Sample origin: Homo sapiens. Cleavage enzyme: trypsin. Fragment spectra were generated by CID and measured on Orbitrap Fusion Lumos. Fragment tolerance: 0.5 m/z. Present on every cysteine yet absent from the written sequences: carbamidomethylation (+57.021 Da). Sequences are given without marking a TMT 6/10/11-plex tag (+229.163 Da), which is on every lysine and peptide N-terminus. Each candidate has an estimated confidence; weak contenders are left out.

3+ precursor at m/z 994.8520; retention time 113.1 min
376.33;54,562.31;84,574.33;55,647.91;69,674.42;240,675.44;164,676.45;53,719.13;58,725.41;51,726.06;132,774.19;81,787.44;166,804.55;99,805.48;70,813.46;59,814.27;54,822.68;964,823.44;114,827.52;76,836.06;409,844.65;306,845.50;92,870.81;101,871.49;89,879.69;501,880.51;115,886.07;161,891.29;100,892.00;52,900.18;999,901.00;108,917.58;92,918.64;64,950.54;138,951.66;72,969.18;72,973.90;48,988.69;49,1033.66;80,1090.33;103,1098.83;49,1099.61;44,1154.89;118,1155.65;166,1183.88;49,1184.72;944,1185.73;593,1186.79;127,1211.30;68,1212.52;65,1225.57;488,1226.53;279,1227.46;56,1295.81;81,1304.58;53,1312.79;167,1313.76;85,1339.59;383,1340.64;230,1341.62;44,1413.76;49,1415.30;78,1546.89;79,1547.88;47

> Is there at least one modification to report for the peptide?
None to report.

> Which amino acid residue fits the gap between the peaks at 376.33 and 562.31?
The gap amounts to 185.98; the matching residue is tryptophan (W) at residue mass 186.08.

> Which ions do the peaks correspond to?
[(900.18, "b_13(2+)"), (822.68, "y_12(2+)"), (1184.72, "y_8"), (1185.73, "y_8 iso1"), (879.69, "y_13(2+)"), (1225.57, "b_8"), (836.06, "b_12(2+)"), (1339.59, "b_9"), (1226.53, "b_8 iso1"), (674.42, "b_4"), (1340.64, "b_9 iso1"), (1312.79, "y_9"), (787.44, "b_5"), (675.44, "y_3"), (950.54, "b_6"), (1154.89, "b_18(2+) or y_17(2+)"), (1090.33, "b_17(2+)"), (804.55, "y_4"), (917.58, "y_5"), (1313.76, "y_9 iso1"), (562.31, "y_2"), (774.19, "y_11(2+)"), (1033.66, "b_16(2+)"), (1546.89, "y_11"), (951.66, "b_6 iso1"), (1211.30, "b_19(2+)"), (918.64, "y_5 iso1"), (813.46, "y_12-H2O(2+)"), (719.13, "b_10(2+)"), (376.33, "y_1"), (676.45, "y_3 iso1"), (725.41, "y_10(2+)"), (1098.83, "y_16(2+)"), (988.69, "y_6"), (1547.88, "y_11 iso1")]

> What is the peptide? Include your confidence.
TVEDIYCDNPPHQPVAIELWK 99%

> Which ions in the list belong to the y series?
y1, y2, y3, y4, y5, y6, y8, y9, y10, y11, y12, y13 and y16.

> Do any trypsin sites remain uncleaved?
The peptide contains none.

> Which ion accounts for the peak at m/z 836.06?
m/z 836.06 corresponds to b_12(2+), i.e. the first 12 residues (TVEDIYCDNPPH), charge 2+.